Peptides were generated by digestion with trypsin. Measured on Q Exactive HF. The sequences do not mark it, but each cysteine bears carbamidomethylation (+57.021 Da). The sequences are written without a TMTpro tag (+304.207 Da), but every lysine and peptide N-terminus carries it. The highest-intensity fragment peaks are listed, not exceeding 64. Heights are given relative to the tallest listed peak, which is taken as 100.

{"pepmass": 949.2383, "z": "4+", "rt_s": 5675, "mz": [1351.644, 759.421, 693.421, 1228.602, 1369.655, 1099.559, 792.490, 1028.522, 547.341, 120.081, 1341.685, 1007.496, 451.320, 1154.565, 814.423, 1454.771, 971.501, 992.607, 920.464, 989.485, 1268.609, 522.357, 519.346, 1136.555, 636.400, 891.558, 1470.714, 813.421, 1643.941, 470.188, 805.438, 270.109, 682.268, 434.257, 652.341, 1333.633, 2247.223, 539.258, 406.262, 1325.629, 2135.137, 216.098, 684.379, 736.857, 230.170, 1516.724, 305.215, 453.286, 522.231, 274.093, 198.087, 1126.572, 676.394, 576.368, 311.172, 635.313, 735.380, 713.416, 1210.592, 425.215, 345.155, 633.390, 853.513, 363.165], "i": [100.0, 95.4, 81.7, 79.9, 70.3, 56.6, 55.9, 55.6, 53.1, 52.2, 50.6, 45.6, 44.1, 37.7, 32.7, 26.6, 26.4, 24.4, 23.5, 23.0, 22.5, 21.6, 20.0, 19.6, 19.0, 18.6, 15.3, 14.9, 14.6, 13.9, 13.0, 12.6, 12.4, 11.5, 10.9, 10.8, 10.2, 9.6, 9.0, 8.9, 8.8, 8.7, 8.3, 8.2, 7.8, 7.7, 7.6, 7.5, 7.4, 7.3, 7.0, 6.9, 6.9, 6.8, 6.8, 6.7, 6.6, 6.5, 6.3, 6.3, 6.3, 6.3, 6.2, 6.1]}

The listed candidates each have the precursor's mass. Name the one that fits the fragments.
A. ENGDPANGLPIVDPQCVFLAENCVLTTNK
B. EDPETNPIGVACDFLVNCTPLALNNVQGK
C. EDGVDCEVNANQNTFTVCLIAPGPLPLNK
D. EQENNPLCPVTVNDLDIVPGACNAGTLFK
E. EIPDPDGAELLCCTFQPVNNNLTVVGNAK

Choose E, EIPDPDGAELLCCTFQPVNNNLTVVGNAK.

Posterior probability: 0.99
Identified fragments:
m/z 759.421: b4
m/z 693.421: y4
m/z 1228.602: b9
m/z 1099.559: b8
m/z 792.490: y5
m/z 1028.522: b7
m/z 547.341: b2
m/z 120.081: imm(F)
m/z 1341.685: b10
m/z 451.320: y1
m/z 1454.771: b11
m/z 971.501: b6
m/z 992.607: y7
m/z 522.357: y2
m/z 519.346: a2
m/z 636.400: y3
m/z 891.558: y6
m/z 1643.941: y13
m/z 470.188: int(PDGAE)
m/z 270.109: int(PDG)
m/z 434.257: b1
m/z 652.341: int(PVNNNL)
m/z 539.258: int(PVNNN)
m/z 406.262: a1
m/z 305.215: intact tag
m/z 676.394: y4-NH3
m/z 311.172: int(PVN)
m/z 1210.592: b9-H2O
m/z 425.215: int(PVNN)